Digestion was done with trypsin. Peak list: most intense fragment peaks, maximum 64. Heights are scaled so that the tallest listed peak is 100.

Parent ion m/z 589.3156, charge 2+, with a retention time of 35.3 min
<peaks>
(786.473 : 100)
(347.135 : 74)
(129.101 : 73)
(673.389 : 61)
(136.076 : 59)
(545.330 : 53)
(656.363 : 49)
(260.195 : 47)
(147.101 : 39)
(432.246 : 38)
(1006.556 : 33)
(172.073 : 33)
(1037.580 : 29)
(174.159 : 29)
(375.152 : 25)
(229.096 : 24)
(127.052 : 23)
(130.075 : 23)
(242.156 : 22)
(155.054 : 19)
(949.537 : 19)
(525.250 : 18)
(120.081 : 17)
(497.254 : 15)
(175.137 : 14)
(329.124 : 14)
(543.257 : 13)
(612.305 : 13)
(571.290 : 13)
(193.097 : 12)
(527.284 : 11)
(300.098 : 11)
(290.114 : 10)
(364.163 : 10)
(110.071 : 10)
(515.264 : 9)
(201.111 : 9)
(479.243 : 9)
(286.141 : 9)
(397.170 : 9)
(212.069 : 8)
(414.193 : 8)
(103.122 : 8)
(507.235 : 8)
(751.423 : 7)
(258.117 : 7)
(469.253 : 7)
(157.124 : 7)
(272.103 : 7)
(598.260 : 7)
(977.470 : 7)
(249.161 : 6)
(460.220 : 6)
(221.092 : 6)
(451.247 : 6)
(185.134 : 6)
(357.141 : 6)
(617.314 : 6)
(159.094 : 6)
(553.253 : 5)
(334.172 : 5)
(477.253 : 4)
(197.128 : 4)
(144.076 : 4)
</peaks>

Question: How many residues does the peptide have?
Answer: It contains 11 residues.

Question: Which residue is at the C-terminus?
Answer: Lysine, i.e. K.

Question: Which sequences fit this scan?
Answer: GNGYIQLGDLK [high]

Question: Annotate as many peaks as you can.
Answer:
m/z 260.195: y2
m/z 432.246: y4
m/z 545.330: y5
m/z 673.389: y6
m/z 786.473: y7
m/z 949.537: y8
m/z 1006.556: y9
m/z 172.073: b2
m/z 229.096: b3
m/z 129.101: y1-18
m/z 656.363: y6-17
m/z 212.069: b3-17
m/z 144.076: a2
m/z 193.097: int GY-28
m/z 221.092: int GY
m/z 286.141: int LGD
m/z 136.076: immonium Y

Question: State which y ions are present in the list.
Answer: y2, y4, y5, y6, y7, y8 and y9.